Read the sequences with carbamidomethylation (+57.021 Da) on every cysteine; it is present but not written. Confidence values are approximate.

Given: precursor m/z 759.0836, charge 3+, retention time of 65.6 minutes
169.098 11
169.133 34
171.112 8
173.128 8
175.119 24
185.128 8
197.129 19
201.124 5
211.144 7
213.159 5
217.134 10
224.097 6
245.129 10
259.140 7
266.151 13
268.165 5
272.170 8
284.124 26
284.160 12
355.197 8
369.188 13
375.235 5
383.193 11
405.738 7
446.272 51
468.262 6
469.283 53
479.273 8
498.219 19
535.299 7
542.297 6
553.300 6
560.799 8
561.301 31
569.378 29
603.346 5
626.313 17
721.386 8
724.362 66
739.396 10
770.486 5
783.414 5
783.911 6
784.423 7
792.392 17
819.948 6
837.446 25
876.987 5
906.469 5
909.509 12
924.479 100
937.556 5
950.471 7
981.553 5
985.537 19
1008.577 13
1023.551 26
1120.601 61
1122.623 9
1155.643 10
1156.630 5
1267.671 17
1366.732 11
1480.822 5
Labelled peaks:
* 175.12 = y(1)+ +R
* 375.24 = y(3)+ +VT
* 446.27 = y(4)+ +A
* 561.30 = y(5)+ +D
* 724.36 = y(6)+ +Y
* 837.45 = y(7)+ +I
* 924.48 = y(8)+ +S
* 1023.55 = y(9)+ +V
* 1120.60 = y(10)+ +P
* 560.80 = y(10)++
* 1267.67 = y(11)+ +F
* 1366.73 = y(12)+ +V
* 171.11 = b(2)+ +GL
* 268.17 = b(3)+ +P
* 553.30 = b(6)+ +ADV
* 909.51 = b(9)+ +DKI
* 1008.58 = b(10)+ +V
* 1155.64 = b(11)+ +F
* 259.14 = y(2)-NH3+
* 906.47 = y(8)-H2O+
* 169.10 = int PA
* 169.13 = int PV-CO
* 173.13 = int SI-CO
* 197.13 = int PV
* 201.12 = int SI
* 211.14 = int LP
* 213.16 = int IV
* 217.13 = int FP-CO
* 245.13 = int FP
* 266.15 = int PVS-H2O
* 284.12 = int PAD
* 284.16 = int PVS
* 383.19 = int PADV
* 498.22 = int PADVD
* 626.31 = int PADVDK
Proposed sequence: GLPADVDKIVFPVSIYDAVTR (confident, 99%)
Modified residues: none; Bonds covered: 14 of 20; Protein: TerD family protein (OGH68_16525, A0ABY6IAE5); Protein's organism: Streptomyces peucetius

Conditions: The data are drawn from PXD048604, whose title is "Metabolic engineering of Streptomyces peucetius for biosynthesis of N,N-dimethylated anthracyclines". The sample originates from Streptomyces peucetius subsp. caesius. The proteins underwent trypsin digestion. Spectra from Q Exactive HF, fragmentation method HCD.